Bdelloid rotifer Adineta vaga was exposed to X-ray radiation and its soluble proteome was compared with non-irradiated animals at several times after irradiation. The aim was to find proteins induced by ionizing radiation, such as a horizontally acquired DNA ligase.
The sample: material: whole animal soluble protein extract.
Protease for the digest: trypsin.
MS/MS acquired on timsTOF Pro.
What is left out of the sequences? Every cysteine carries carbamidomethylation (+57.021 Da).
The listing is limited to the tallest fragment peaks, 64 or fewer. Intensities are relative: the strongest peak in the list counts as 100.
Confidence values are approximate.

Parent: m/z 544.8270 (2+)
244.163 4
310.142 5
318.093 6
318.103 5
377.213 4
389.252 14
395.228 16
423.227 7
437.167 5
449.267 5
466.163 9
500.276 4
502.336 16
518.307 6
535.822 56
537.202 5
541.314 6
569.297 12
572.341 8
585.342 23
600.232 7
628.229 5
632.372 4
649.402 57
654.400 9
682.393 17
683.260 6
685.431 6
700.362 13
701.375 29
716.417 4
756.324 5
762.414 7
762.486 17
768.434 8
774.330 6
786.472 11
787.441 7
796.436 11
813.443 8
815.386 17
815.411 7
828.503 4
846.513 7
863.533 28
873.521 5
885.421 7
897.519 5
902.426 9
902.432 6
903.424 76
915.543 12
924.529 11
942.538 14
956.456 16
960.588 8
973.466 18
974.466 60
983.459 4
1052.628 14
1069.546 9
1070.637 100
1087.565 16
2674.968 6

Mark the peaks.
310.142: b3-NH3, 389.252: y3, 423.227: b4-NH3, 502.336: y4, 535.822: precursor-H2O++, 572.341: int PTIFL, 632.372: y5-NH3, 649.402: y5, 682.393: b6-H2O, 762.486: y6, 796.436: b7-H2O, 846.513: y7-NH3, 863.533: y7, 924.529: b8-H2O, 942.538: b8, 960.588: y8

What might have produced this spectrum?
1. QPTIFLNKK: 99%

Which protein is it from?
Small ribosomal subunit protein uS17 (EDS130_LOCUS11834, A0A814CC65, Adineta ricciae), residues 38 to 46 (other genes whose proteins hold it: 4).